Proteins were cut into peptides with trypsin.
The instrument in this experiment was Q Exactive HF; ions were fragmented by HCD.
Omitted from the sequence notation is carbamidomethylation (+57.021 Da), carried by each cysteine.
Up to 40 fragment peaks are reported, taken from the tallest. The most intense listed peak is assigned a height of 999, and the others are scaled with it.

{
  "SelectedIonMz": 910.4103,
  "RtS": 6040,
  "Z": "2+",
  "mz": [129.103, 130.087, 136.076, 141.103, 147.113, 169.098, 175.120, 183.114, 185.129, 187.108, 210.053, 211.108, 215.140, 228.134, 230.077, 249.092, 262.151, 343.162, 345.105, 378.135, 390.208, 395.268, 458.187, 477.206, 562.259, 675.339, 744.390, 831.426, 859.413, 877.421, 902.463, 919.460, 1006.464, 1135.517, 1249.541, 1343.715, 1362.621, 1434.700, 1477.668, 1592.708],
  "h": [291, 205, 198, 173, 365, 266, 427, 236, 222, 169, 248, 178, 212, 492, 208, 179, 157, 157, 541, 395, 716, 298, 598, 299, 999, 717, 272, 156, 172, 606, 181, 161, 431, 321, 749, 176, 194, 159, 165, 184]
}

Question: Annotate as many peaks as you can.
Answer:
ion	m/z
y_1	175.120
y_2	262.151
y_3	390.208
y_5	562.259
y_6	675.339
y_7	877.421
y_8	1006.464
y_9	1135.517
y_10	1249.541
y_11	1362.621
y_12	1477.668
y_13	1592.708
b_2	228.134
b_3	343.162
b_4	458.187
y_7-H2O	859.413
b_2-NH3	211.108
internal-ND	230.077
internal-NDD	345.105

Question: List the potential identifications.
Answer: INDDINEEW(ox)IGDQSR (90%)

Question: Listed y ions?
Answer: y1, y2, y3, y5, y6, y7, y8, y9, y10, y11, y12 and y13.

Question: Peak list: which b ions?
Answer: b2, b3 and b4.

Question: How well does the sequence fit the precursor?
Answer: Calc. m/z 910.4083, error +2.2 ppm.